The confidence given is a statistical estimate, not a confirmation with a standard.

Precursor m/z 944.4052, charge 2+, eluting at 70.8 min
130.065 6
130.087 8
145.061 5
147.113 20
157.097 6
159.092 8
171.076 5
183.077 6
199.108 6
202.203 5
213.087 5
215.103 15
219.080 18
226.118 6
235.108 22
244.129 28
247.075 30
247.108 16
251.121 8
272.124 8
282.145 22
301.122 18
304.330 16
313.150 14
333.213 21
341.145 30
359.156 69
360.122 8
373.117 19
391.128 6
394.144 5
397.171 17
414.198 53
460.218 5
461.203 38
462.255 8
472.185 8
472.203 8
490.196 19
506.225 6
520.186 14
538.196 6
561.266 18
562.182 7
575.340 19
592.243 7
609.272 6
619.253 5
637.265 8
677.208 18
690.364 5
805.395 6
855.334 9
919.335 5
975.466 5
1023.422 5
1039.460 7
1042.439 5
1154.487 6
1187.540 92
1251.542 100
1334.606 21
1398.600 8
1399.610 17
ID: SGVDMFPDM[+15.9949]SDDLESVK
ID confidence: 0.99
Elemental formula: C78H122N18O32S2
Calculated mass: 1886.7914 Da
Precursor mass error: +2.4 ppm
Bonds covered: 13 of 16
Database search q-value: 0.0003
Residues whose order the peaks leave open: S1-G2, M9-S10, S15-V16
Matched peaks: y1 +K = 147.113, y3 +SV = 333.213, y4 +E = 462.255, y5 +L = 575.340, y6 +D = 690.364, y7 +D = 805.395, y9 +M[+15.9949]S = 1039.460, y10 +D = 1154.487, y11 +P = 1251.542, y12 +F = 1398.600, b2 +SG = 145.061, b3 +V = 244.129, b4 +D = 359.156, b5 +M = 490.196, b6 +F = 637.265, y1-NH3 = 130.087, y9-CH4SO = 975.466, y11-CH4SO = 1187.540, y12-CH4SO = 1334.606, b3-H2O = 226.118, b4-H2O = 341.145, b5-H2O = 472.185, b6-H2O = 619.253, a6 = 609.272, int. GVD = 272.124, int. PDM[+15.9949] = 360.122, int. DMF = 394.144, int. PDM[+15.9949]SD = 562.182, int. PDM[+15.9949]SDD = 677.208

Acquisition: Protease for the digest: trypsin. Acquired on Q Exactive.